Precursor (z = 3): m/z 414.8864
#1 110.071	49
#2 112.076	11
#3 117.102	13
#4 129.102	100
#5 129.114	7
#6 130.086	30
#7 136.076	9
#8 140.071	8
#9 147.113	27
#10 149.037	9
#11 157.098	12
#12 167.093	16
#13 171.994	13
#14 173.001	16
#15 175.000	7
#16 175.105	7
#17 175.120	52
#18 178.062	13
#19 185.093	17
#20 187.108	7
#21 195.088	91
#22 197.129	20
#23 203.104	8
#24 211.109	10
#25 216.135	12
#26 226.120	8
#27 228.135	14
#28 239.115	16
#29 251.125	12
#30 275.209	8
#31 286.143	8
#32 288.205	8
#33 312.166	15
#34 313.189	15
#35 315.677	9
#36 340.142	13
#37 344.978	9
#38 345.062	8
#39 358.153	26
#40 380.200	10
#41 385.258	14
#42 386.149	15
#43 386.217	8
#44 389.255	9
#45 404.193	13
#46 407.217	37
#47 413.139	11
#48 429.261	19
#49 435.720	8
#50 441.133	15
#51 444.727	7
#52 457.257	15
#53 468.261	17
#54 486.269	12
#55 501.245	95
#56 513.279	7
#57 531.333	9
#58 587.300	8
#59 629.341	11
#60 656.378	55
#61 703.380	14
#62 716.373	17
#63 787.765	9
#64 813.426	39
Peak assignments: {"175.12": "y1 +R", "404.19": "y4 +GGD", "501.25": "y5 +P", "251.13": "y5²⁺", "629.34": "y6 +K", "716.37": "y7 +S", "813.43": "y8 +P", "407.22": "y8²⁺", "228.14": "b2 +VQ", "211.11": "b2-NH3", "286.14": "TPS internal", "313.19": "PSK internal", "129.11": "immonium R"}
Peptide candidates:
1) VQTTPSKPGGDR (confidence 99%)
Elemental formula: C51H87N17O19
Precursor error: +0.8 ppm
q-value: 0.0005
Protein: Cell division cycle protein 20 homolog (CDC20, Q12834)
Organism: Homo sapiens
Observed mass: 1241.637 Da
Residues the ladder does not order: V1-Q2, G9-D11

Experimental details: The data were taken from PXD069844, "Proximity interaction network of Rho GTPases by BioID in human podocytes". The sample was prepared from Homo sapiens. Doxycycline-induced BirA-Rho GTPase, 50 uM biotin 16 h, RIPA lysis, streptavidin pulldown, gel stacking band, trypsin digestion, nanoLC 3 h gradient, Orbitrap Fusion HCD, Mascot search. The sample: material: immortalized podocytes, streptavidin pulldown; treatment: BioID bait Rac1; genotype: wild type. The proteins had been digested by trypsin. Instrument used: Orbitrap Fusion.